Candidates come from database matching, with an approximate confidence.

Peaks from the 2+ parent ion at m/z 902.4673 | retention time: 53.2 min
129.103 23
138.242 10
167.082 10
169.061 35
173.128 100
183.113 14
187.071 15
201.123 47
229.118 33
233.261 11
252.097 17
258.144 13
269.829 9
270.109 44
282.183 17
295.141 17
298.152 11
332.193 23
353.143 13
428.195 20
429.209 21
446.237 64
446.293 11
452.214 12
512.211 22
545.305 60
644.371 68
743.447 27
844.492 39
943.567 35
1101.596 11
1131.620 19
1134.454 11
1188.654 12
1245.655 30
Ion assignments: y3 +GQK (332.193), y4 +N (446.237), y5 +V (545.305), y6 +V (644.371), y7 +V (743.447), y8 +T (844.492), y9 +V (943.567), y11 +GM (1131.620), y12 +G (1188.654), y13 +G (1245.655), b2 +TV (201.123), y1-H2O (129.103), y2-NH3 (258.144), y4-NH3 (429.209), b2-H2O (183.113), a2 (173.128), internal-EG-H2O (169.061), internal-EG (187.071), internal-VE (229.118)
Top hit: TVEGTAGGGMVTVVVNGQK [99%]
Elemental formula: C75H130N22O27S
Precursor error: +0.2 ppm
Share of listed intensity explained: 73%
Backbone bonds with an ion: 11 of 18
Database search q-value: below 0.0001
Taxon: Priestia megaterium
Observed mass: 1802.920 Da
Residues the ladder does not order: T1-V2, E3-A6, G9-M10, G17-K19

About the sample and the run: Species: Priestia megaterium NBRC 15308 = ATCC 14581. Proteolytic enzyme: trypsin. The peptides were measured on Q Exactive.